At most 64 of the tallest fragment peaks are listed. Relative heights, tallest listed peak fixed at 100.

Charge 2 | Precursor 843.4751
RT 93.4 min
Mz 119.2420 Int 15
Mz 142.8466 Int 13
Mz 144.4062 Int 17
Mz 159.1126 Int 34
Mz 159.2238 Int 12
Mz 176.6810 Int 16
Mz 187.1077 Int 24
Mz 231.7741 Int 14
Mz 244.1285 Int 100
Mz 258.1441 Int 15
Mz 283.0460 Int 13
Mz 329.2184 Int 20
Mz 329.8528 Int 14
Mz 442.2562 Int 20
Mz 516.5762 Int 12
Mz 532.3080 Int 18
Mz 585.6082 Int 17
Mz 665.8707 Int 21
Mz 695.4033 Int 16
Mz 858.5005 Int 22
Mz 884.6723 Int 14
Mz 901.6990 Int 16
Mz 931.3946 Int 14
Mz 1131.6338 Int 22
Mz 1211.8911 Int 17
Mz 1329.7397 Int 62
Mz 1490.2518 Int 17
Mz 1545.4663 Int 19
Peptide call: SVGLPTSSVNLVAGTGVK (confidence 90%)
Formula: C73H128N20O25
Calculated monoisotopic mass: 1684.9359 Da
Backbone bonds with an ion: 6 of 17
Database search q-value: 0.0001
Taxon: Sparus aurata
Neutral mass: 1684.936 Da
Fragment annotation:
Mz 119.2420 Int 15 (unassigned)
Mz 142.8466 Int 13 (unassigned)
Mz 144.4062 Int 17 (unassigned)
Mz 159.1126 Int 34 (a2)
Mz 159.2238 Int 12 (unassigned)
Mz 176.6810 Int 16 (unassigned)
Mz 187.1077 Int 24 (b2)
Mz 231.7741 Int 14 (unassigned)
Mz 244.1285 Int 100 (b3)
Mz 258.1441 Int 15 (internal TGV)
Mz 283.0460 Int 13 (unassigned)
Mz 329.2184 Int 20 (unassigned)
Mz 329.8528 Int 14 (unassigned)
Mz 442.2562 Int 20 (unassigned)
Mz 516.5762 Int 12 (unassigned)
Mz 532.3080 Int 18 (y6)
Mz 585.6082 Int 17 (unassigned)
Mz 665.8707 Int 21 (unassigned)
Mz 695.4033 Int 16 (unassigned)
Mz 858.5005 Int 22 (y9)
Mz 884.6723 Int 14 (unassigned)
Mz 901.6990 Int 16 (unassigned)
Mz 931.3946 Int 14 (unassigned)
Mz 1131.6338 Int 22 (y12)
Mz 1211.8911 Int 17 (unassigned)
Mz 1329.7397 Int 62 (y14)
Mz 1490.2518 Int 17 (unassigned)
Mz 1545.4663 Int 19 (unassigned)

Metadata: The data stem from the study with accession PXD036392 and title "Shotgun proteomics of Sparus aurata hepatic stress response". The sample comes from Sparus aurata. The sample: material: liver; trial: overcrowding; time: 54 days. Cleaved with trypsin. The instrument in this experiment was Q Exactive.